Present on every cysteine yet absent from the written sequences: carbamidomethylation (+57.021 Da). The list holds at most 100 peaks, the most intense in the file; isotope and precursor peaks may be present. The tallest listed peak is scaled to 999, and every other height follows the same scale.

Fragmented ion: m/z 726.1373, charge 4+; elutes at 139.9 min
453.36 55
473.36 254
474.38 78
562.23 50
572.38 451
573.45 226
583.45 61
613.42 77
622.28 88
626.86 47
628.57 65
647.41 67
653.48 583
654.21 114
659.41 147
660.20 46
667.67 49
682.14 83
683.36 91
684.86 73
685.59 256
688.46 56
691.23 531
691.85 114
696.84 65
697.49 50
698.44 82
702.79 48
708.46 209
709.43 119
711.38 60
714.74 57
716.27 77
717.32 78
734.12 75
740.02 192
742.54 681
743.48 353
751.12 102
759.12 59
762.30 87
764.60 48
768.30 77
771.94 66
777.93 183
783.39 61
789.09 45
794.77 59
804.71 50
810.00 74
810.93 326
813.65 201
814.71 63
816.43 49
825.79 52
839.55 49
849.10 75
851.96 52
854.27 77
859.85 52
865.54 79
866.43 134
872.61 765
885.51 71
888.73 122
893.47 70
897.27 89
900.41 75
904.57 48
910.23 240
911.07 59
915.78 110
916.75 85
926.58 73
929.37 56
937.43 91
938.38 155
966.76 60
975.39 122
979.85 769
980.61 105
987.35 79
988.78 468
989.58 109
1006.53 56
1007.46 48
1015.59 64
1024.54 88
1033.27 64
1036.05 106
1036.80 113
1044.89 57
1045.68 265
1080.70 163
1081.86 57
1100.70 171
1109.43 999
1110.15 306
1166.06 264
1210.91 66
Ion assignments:
473.36	y4
474.38	y4 isotope
572.38	y5
573.45	y5 isotope
685.59	y6
740.02	b21+++
742.54	y7
743.48	y7 isotope
813.65	y8
814.71	y8 isotope
872.61	b25+++
888.73	b16++
926.58	y9
938.38	b17++ or b8
988.78	b18++
1036.05	b19-H2O++
1080.70	b20++
1109.43	b21++
Potential peptides:
* ETNIPVFHDDQHGTAIVTLAGLVNALR	99%
Modifications: none
Formula: C128H205N37O40
Calculated mass: 2900.5145 Da
Backbone bonds with an ion: 8 of 26
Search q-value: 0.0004
Species: Staphylococcus aureus
Measured neutral mass: 2900.520 Da
Residues the ladder does not order: E1-I16, V17-T18, N24-A25, L26-R27

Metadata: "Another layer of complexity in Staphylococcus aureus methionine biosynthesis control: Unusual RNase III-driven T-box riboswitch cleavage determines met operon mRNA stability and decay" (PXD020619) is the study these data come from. Sample from Staphylococcus aureus subsp. aureus str. Newman. Protease: trypsin. MS2 fragmentation method: CID. Fragment tolerance: 0.5 m/z.